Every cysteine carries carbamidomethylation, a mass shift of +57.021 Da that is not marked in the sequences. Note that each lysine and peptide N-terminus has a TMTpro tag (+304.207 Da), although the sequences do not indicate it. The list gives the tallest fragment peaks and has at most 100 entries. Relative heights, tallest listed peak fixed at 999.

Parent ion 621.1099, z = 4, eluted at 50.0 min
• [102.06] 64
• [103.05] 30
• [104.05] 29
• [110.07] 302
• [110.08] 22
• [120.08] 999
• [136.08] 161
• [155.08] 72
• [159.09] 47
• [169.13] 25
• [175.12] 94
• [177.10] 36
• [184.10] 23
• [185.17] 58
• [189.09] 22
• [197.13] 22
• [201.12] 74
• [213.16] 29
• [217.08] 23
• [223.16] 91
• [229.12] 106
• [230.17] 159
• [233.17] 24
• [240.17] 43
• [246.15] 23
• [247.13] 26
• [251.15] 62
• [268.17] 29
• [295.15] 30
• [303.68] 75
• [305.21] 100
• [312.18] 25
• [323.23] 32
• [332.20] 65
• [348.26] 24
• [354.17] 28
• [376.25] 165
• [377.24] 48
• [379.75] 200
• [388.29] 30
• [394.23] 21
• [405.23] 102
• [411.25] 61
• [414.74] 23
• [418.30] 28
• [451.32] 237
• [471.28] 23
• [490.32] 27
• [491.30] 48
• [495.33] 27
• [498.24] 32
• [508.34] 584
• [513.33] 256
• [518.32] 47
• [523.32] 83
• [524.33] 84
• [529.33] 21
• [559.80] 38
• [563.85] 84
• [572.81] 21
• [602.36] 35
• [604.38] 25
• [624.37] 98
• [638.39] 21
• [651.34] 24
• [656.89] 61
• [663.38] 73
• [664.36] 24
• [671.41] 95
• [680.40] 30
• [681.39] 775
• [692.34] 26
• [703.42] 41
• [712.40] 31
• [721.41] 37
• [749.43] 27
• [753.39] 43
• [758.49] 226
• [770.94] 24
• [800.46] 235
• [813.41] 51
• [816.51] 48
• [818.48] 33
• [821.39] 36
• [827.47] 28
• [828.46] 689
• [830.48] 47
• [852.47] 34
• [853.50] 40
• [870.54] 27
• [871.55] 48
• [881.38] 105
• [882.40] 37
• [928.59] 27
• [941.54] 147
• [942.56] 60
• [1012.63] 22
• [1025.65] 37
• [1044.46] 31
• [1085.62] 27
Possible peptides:
1) AFTGFIVEADTPGIHIGK (99%)
Modifications: only the fixed ones
Chemical formula: C103[13C]14H183N23[15N]4O31
Theoretical neutral mass: 2480.3924 Da
Precursor mass error: +7.3 ppm
Matched intensity: 71%
Bonds covered: 14 of 17
From protein: Medium-chain specific acyl-CoA dehydrogenase, mitochondrial (Acadm, P45952)
Location: 218-235
Identified fragments: 102.06 is immonium E, 110.07 is immonium H, 120.08 is immonium F, 155.08 is PG internal, 185.17 is IV-CO internal, 189.09 is DT-CO internal, 201.12 is VE-CO internal, 213.16 is IV internal, 217.08 is DT internal, 223.16 is IH-CO internal, 229.12 is VE internal, 251.15 is IH internal, 268.17 is PGI internal, 305.21 is cleaved tag, 348.26 is a1, 376.25 is b1, 379.75 is y4²⁺, 405.23 is PGIH internal, 451.32 is y1, 495.33 is a2, 508.34 is y2, 513.33 is y7²⁺, 523.32 is b2, 563.85 is y8²⁺, 624.37 is b3, 656.89 is y10²⁺, 663.38 is b4-H2O, 681.39 is b4, 712.40 is y11-H2O²⁺, 721.41 is y11²⁺, 758.49 is y4, 770.94 is y12²⁺, 800.46 is a5, 818.48 is y13-H2O²⁺, 828.46 is b5, 928.59 is y6, 941.54 is b6, 1025.65 is y7
Probable co-eluting peptide: WCDDYFFIVHR/3 at m/z 621.31, with 175.12 is y1, 411.25 is y3, 524.33 is y4, 671.41 is y5, 881.38 is b4

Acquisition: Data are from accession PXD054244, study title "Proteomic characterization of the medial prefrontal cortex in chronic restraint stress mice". Species sampled: Mus musculus. The sample: material: medial prefrontal cortex. The proteins were cleaved with trypsin. The peptides were measured on Orbitrap Fusion Lumos.